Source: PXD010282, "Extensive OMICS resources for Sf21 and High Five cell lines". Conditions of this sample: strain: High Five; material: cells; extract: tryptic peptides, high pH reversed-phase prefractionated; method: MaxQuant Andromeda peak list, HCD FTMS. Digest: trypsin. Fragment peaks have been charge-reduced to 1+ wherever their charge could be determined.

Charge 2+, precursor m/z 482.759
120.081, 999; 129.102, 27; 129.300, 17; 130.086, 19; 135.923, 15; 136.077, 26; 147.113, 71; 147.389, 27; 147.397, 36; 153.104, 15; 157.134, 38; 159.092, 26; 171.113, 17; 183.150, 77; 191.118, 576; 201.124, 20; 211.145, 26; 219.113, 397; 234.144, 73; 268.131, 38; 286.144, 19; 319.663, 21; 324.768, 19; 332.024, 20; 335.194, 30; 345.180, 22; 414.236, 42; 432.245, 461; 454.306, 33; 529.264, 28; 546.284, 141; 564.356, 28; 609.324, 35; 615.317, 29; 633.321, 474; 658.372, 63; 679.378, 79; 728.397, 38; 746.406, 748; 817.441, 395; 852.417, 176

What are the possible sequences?
FALSNPTSK
Confidence: 0.99
Close rivals: n/a

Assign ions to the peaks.
* 147.113 = y1
* 234.144 = y2
* 335.194 = y3
* 432.245 = y4
* 546.284 = y5
* 633.321 = y6
* 746.406 = y7
* 817.441 = y8
* 219.113 = b2
* 129.102 = y1-18
* 130.086 = y1-17
* 414.236 = y4-18
* 529.264 = y5-17
* 615.317 = y6-18
* 728.397 = y7-18
* 191.118 = a2
* 201.124 = int. LS
* 120.081 = immonium F

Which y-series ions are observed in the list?
y1, y2, y3, y4, y5, y6, y7 and y8.